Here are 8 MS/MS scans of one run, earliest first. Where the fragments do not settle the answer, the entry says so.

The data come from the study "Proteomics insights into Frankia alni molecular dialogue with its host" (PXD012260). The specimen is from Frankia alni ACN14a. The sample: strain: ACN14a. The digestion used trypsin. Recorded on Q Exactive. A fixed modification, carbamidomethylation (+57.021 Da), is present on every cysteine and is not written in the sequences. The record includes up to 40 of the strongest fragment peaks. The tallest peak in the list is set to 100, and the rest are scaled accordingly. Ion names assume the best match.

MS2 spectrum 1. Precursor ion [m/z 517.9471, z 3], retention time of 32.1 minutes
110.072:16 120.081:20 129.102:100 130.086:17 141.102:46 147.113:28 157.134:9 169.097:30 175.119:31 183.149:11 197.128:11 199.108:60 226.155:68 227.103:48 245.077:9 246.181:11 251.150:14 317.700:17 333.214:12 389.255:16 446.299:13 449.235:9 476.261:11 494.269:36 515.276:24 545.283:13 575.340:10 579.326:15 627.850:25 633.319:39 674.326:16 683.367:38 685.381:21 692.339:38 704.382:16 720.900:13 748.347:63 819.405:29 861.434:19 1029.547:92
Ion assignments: y1 +K at 147.113 | y2 +V at 246.181 | y3 +S at 333.214 | y4 +L at 446.299 | y5 +E at 575.340 | y6 +E at 704.382 | y7 +D at 819.405 | y9 +PI at 1029.547 | y9²⁺ at 515.276 | y10²⁺ +K at 579.326 | y11²⁺ +P at 627.850 | y13³⁺ +PE at 494.269 | b2 +AP at 169.097 | y1-H2O at 129.102 | y1-NH3 at 130.086 | y12-H2O²⁺ at 683.367 | a2 at 141.102
Sequence: APEPKPIDEELSVK, probability 99%
Calculated mass: 1550.8192 Da
Source protein: Uncharacterized protein (FRAAL5837, Q0RDK0)
Organism: Frankia alni
Precursor neutral mass: 1550.819 Da

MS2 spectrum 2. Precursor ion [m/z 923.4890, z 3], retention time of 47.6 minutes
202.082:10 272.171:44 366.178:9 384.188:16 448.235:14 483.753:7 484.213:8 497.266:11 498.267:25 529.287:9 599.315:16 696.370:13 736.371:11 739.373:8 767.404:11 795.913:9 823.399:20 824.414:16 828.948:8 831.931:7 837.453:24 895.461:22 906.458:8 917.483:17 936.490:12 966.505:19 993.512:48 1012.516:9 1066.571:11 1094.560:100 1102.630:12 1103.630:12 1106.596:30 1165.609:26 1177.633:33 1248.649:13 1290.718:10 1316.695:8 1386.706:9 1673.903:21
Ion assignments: y2 +PR at 272.171 | y4 +PE at 498.267 | y5 +T at 599.315 | y6 +H at 736.371 | y7 +S at 823.399 | y8 +L at 936.490 | y9 +G at 993.512 | y10 +L at 1106.596 | y11 +A at 1177.633 | y12 +L at 1290.718 | y16 at 1673.903 | y16²⁺ at 837.453 | b4 at 484.213 | b6 +LV at 696.370 | b7 +A at 767.404 | b9 +GA at 895.461 | b9²⁺ at 448.235 | b10 +A at 966.505 | b10²⁺ at 483.753 | b11 +Q at 1094.560 | b15²⁺ at 739.373 | b16²⁺ +L at 795.913 | y3-NH3 at 384.188 | a11 at 1066.571 | precursor-NH3³⁺ at 917.483
Sequence: DRPDLVAGAAQPGTQLALGLSHTPEPR via the M+1 peak, probability 99%
Calculated mass: 2766.4413 Da
Source protein: Calcineurin-like phosphoesterase domain-containing protein (FRAAL6544, Q0RBL7)
Organism: Frankia alni
Precursor neutral mass: 2767.445 Da (M+1 peak)

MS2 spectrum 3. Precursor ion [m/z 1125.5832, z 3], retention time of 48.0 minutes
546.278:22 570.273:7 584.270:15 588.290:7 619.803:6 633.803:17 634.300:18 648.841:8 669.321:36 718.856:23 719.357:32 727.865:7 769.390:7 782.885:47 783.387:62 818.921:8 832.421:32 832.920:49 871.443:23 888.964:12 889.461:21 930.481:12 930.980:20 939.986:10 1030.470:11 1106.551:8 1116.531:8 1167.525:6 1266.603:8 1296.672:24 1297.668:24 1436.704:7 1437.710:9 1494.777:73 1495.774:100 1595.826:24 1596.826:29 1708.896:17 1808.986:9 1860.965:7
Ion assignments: y4 at 546.278 | y7 +PLD at 871.443 | y11 at 1296.672 | y11²⁺ at 648.841 | y13 +PT at 1494.777 | y14 +T at 1595.826 | y15 +L at 1708.896 | b5 at 588.290 | b10 at 1030.470 | b11 +H at 1167.525 | b11²⁺ at 584.270 | b12 +V at 1266.603 | b12²⁺ at 633.803 | b13²⁺ +A at 669.321 | b14 +V at 1436.704 | b14²⁺ at 718.856 | b15²⁺ +Q at 782.885 | b16²⁺ +V at 832.421 | b17²⁺ +L at 888.964 | b5-H2O at 570.273 | b18-H2O²⁺ at 930.481 | b18-NH3²⁺ at 930.980 | b12²⁺+i at 634.300 | b14²⁺+i at 719.357 | b15²⁺+i at 783.387 | b16²⁺+i at 832.920 | b17²⁺+i at 889.461 | y11+i at 1297.668 | b14+i at 1437.710 | y13+i at 1495.774 | y14+i at 1596.826
Sequence: IAEHHQAGADHVAVQVLTPTPSQLPLDQWGR via the M+3 peak, probability 90%
Calculated mass: 3370.7171 Da
Source protein: Luciferase-like domain-containing protein (FRAAL6623, Q0RBE0)
Organism: Frankia alni
Precursor neutral mass: 3373.728 Da (M+3 peak)

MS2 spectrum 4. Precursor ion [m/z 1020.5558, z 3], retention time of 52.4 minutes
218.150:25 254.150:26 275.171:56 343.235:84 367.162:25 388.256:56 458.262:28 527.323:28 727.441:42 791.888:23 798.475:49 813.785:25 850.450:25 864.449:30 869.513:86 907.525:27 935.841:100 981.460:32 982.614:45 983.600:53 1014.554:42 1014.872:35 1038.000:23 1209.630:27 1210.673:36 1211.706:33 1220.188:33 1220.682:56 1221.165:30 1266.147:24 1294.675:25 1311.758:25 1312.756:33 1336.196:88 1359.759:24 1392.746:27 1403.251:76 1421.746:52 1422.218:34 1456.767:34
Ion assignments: y2 +AK at 218.150 | y3 +G at 275.171 | y4 +L at 388.256 | y8 at 864.449 | y13 at 1359.759 | y26²⁺ at 1403.251 | y26³⁺ at 935.841 | b3 +GPV at 254.150 | b14 at 1456.767 | b16²⁺ +SR at 850.450 | b25²⁺ at 1336.196 | b26²⁺ +L at 1392.746 | int. PGPD at 367.162
Sequence: GPVPGPDFPRPEPISRPAITLPSYELGAK via the M+1 peak, probability 90%
Calculated mass: 3057.6288 Da
Source protein: Transketolase (TK) (tktB, Q0RP63)
Organism: Frankia alni
Precursor neutral mass: 3058.646 Da (M+1 peak)

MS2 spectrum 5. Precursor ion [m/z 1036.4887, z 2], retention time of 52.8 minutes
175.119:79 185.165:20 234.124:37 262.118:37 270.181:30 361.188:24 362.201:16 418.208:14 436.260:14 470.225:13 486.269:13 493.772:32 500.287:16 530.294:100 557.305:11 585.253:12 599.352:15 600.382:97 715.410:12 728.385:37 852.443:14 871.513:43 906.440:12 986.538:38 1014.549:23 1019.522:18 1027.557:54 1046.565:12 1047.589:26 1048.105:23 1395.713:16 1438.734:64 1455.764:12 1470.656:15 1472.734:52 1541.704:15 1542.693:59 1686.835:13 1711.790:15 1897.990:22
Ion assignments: y4 at 362.201 | y6 +PA at 530.294 | y14 at 1470.656 | y17 +GLA at 1711.790 | b2 +NF at 262.118 | b3 +V at 361.188 | b4 +G at 418.208 | b14 at 1542.693 | a2 at 234.124 | int. VGL at 270.181
Sequence: NFVGLATGTQEWTDPASGAK and a sodium ion in place of a proton (+21.982 Da), position not fixed by the fragments, probability 40% / anything else, probability 60%
Precursor neutral mass: 2070.963 Da

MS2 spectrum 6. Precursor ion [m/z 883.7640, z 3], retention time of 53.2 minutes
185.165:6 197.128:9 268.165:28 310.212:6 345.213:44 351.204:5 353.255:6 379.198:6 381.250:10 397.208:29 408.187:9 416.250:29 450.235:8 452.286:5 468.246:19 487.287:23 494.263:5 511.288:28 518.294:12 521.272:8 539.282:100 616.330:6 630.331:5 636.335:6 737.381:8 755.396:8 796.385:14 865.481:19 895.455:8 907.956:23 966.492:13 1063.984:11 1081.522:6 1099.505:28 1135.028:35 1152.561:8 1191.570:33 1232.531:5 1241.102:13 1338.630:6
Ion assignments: y4 at 518.294 | y6 +YD at 796.385 | y7 +V at 895.455 | y8 +A at 966.492 | y9 +D at 1081.522 | y10 +A at 1152.561 | y12 +AD at 1338.630 | y19²⁺ at 1063.984 | y20²⁺ +A at 1099.505 | y21²⁺ +A at 1135.028 | y22²⁺ +L at 1191.570 | y23²⁺ +V at 1241.102 | b3 +APV at 268.165 | b4 +L at 381.250 | b5 +A at 452.286 | a4 at 353.255 | int. PVL at 310.212
Sequence: APVLAASERPFGDADADAVYDTLER, probability 99%
Calculated mass: 2648.2718 Da
Source protein: NADH-quinone oxidoreductase subunit C (nuoC, Q0RRW6)
Organism: Frankia alni
Precursor neutral mass: 2648.270 Da

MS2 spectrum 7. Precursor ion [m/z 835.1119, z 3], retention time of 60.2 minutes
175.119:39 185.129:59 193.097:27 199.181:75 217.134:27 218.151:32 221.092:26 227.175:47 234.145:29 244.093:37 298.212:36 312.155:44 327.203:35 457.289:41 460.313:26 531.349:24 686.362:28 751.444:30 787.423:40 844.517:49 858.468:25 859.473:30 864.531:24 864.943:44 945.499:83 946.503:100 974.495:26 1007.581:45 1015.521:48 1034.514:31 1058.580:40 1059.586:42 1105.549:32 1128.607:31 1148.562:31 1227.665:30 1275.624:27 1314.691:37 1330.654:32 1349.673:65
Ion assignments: y2 +AK at 218.151 | y16²⁺ at 864.943 | b2 +AL at 185.129 | b3 +L at 298.212
Sequence: ALLTDFLGELAEVEAQRAELDAK via the M+1 peak, probability 60% / MLEPFGIRELVQSGMVALGRGSR, probability 5% / anything else, probability 35%
Precursor neutral mass: 2502.314 Da (M+1 peak)

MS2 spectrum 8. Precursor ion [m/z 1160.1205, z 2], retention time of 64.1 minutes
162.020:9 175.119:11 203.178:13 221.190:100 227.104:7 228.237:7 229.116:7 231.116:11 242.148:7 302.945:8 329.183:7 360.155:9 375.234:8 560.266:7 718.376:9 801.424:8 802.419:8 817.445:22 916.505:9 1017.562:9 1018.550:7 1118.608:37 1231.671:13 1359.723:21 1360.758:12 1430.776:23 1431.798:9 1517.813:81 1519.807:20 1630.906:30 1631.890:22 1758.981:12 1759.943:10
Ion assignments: y1 +R at 175.119 | y3 +VT at 375.234 | y6 +EVD at 718.376 | y7 +V at 817.445 | y8 +V at 916.505 | y9 +T at 1017.562 | y10 +T at 1118.608 | y11 +L at 1231.671 | y12 +Q at 1359.723 | y13 +A at 1430.776 | y14 +S at 1517.813 | y15 +I at 1630.906 | y16 +Q at 1758.981 | b2 +MV at 231.116 | b3 +E at 360.155 | b5 +SL at 560.266 | b7 +QI at 801.424 | int. VE at 229.116 | int. LQ at 242.148 | int. SLQ at 329.183
Sequence: MVESLQISAQLTTVVEVDVTR via the M+1 peak, probability 99%
Calculated mass: 2317.2199 Da
Source protein: Dihydrolipoamide acetyltransferase component of pyruvate dehydrogenase complex (sucB, Q0RFF3)
Organism: Frankia alni
Precursor neutral mass: 2318.226 Da (M+1 peak)